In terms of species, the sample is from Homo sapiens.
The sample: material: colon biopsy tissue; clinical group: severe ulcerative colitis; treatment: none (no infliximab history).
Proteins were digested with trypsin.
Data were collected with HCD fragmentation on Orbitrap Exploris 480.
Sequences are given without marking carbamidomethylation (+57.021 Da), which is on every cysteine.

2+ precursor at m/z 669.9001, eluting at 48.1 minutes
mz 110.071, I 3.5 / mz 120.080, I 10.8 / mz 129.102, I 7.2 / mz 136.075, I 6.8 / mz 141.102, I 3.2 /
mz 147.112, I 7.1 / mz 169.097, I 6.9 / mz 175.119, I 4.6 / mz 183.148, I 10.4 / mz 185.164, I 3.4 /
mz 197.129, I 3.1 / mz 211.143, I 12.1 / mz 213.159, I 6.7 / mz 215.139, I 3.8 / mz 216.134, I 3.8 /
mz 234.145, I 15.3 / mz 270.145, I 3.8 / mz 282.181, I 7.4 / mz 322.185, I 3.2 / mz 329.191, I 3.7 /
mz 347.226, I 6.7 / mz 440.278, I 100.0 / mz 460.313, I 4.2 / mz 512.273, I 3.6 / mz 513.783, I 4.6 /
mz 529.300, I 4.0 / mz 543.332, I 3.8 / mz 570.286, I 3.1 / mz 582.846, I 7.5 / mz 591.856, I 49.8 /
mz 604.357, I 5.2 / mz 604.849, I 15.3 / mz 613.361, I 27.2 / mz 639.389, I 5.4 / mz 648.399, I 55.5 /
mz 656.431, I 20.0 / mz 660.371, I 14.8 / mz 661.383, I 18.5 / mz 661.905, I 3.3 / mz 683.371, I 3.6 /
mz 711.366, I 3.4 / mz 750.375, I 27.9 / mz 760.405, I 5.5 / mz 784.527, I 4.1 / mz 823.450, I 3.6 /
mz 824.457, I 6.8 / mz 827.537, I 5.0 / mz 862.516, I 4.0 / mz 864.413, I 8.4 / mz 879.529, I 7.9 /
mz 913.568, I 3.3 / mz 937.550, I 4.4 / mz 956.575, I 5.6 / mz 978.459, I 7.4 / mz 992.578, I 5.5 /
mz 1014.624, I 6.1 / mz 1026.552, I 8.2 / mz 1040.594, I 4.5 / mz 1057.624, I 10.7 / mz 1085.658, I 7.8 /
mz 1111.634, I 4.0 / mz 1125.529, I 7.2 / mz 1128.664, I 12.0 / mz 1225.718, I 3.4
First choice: LPATEK[Carbamyl]PVLLSK (90%)
Calculated monoisotopic mass: 1337.7919 Da | Error: -4.6 ppm | Intensity explained: 35% | Protein: Hypoxia up-regulated protein 1 (HYOU1, Q9Y4L1) | Position in protein: 878-889 | Taxon: Homo sapiens
Assigned peaks:
129.102 → y1-H2O+
147.112 → y1+
183.148 → a2+
211.143 → b2+
216.134 → y2-H2O+
234.145 → y2+
270.145 → PAT internal
282.181 → b3+
347.226 → y3+
460.313 → y4+
512.273 → b5+
570.286 → PATEK[Carbamyl] internal
604.357 → y11-H2O++
604.849 → y11-NH3++
613.361 → y11++
656.431 → y6+
661.383 → precursor-NH3++
683.371 → b6+
827.537 → y7+
956.575 → y8+
992.578 → b9+
1040.594 → y9-NH3+
1057.624 → y9+
1111.634 → y10-NH3+
1128.664 → y10+
1225.718 → y11+